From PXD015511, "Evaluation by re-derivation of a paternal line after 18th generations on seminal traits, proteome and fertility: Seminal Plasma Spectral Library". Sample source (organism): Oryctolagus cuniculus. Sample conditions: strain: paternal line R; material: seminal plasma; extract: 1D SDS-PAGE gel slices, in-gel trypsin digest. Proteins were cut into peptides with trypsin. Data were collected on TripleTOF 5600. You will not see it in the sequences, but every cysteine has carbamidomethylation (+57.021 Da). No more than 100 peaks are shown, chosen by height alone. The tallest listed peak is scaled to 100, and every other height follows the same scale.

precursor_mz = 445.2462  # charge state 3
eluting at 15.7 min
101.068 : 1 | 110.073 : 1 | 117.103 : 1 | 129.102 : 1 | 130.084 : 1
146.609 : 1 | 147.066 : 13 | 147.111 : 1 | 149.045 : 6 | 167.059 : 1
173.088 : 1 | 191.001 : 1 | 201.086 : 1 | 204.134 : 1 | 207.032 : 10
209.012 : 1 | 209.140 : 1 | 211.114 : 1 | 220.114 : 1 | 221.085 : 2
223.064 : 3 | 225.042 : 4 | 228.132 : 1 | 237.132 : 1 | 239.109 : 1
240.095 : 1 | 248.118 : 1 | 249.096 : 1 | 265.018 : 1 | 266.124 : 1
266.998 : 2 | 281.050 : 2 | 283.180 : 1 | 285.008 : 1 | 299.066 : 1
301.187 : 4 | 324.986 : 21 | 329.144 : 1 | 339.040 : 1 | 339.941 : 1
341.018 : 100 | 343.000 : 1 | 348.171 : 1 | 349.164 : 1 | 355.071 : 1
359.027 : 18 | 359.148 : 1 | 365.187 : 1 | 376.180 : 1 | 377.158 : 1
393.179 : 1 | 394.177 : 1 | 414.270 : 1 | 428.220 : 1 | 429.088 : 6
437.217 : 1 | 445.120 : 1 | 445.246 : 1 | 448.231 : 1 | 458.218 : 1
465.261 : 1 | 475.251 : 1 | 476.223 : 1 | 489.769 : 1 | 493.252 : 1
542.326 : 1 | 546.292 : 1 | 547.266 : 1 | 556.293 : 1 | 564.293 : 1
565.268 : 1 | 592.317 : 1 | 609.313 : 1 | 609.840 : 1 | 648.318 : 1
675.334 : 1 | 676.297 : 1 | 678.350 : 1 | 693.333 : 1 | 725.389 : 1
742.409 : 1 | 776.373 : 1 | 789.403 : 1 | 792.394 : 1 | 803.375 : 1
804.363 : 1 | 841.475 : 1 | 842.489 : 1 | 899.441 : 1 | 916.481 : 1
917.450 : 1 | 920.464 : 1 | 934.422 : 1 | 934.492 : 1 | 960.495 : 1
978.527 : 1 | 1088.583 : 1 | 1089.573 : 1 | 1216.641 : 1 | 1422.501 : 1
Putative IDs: {"VQQHVAEQLPGK": 0.60}
Measured neutral mass: 1332.717 Da
Explained peaks: y3 at 301.187, y2 at 204.134, y11-H2O at 1216.641, b4-NH3 at 476.223, y7 at 742.409, b4 at 493.252, Imm-H at 110.073, y8 at 841.475, y4 at 414.270, y1 at 147.111, y10-H2O at 1088.583, y11-NH3^2+ at 609.313, y1-NH3 at 130.084, b2 at 228.132, y9^2+ at 489.769, b7 at 792.394, y1-H2O at 129.102, y5 at 542.326, y7-NH3 at 725.389, b8 at 920.464, y9 at 978.527, b5 at 592.317, prec^3+ at 445.246, y10-NH3 at 1089.573